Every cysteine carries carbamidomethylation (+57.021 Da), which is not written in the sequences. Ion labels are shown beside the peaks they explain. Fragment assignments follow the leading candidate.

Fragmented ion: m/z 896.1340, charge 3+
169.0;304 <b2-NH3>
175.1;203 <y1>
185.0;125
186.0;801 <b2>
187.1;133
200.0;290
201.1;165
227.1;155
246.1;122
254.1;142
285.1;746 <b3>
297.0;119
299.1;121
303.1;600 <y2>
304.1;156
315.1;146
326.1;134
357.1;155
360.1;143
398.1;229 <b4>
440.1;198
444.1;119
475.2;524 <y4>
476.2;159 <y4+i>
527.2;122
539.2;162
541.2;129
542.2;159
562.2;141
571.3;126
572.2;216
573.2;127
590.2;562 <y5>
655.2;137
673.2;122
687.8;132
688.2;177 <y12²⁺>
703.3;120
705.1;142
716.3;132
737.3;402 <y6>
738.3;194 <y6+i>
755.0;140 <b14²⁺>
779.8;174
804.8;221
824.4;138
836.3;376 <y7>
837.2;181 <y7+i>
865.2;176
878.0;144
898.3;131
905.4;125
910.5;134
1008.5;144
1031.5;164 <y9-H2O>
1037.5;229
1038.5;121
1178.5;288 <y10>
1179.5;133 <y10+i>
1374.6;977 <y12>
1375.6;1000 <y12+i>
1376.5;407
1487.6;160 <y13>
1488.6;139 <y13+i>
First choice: GQVILENMNTVIPVENVVFN[Deamidated]GDKR (good, 95%)
PTMs: deamidation on N20
Calculated monoisotopic mass: 2685.3796 Da
Share of listed intensity explained: 56%
From protein: Hemolysin-type calcium-binding region (Tery_2055, Q113M8)
Protein positions: 416-439
Neutral mass: 2685.380 Da

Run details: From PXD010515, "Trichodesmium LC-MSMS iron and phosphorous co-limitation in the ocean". The sample under study is from Trichodesmium erythraeum IMS101. Sample conditions: strain: IMS101. Proteins were subjected to digestion with trypsin. Acquisition instrument: Orbitrap Fusion. The fragment scans are low resolution (about ±0.5 m/z).